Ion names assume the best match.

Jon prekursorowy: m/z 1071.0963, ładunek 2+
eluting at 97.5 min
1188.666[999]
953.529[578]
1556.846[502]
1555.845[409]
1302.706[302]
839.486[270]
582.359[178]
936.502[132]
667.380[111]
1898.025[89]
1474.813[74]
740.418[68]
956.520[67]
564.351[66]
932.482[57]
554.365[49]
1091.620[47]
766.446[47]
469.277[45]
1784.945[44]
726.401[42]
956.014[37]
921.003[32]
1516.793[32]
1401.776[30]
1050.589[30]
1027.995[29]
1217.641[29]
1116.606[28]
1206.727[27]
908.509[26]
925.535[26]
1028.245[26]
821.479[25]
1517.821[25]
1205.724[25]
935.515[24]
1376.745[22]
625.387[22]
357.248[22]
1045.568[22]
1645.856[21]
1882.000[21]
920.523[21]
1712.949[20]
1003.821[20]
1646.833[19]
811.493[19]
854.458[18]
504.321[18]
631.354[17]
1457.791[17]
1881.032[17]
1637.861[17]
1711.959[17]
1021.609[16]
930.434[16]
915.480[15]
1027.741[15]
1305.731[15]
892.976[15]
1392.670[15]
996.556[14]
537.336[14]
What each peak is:
y3: 357.25
y4: 504.32
b6: 625.39
y5: 667.38
b7: 740.42
y6: 766.45
a8: 811.49
b8-H2O: 821.48
b8: 839.49
y16 2+: 915.48
a9: 925.54
b9-H2O: 935.52
b9-NH3: 936.50
b9: 953.53
y17-H2O 2+: 956.01
y17-NH3 2+: 956.52
b10: 1050.59
y9: 1091.62
y10: 1188.67
y11: 1302.71
y12: 1401.78
b14-NH3: 1457.79
b14: 1474.81
y13: 1516.79
b15: 1637.86
y14: 1645.86
b16: 1784.95
b17: 1898.03
Hits:
- LVVIAEDVNPPEVVYFIPK [0.99]
PTMs: none; Theoretical neutral mass: 2140.1820 Da; Precursor error: -1.8 ppm; Matched intensity: 62%; Backbone bonds with an ion: 12 of 18; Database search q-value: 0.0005; Precursor neutral mass: 2140.178 Da

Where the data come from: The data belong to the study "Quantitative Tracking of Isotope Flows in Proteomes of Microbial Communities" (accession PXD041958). Recorded for this sample: organism: acid mine drainage microbial community; material: biofilm; time: time point 0; setting: laboratory bioreactor, 40 °C, aerobic. The digesting enzyme was trypsin. Fragment spectra were generated by CID and measured on LTQ Orbitrap Velos.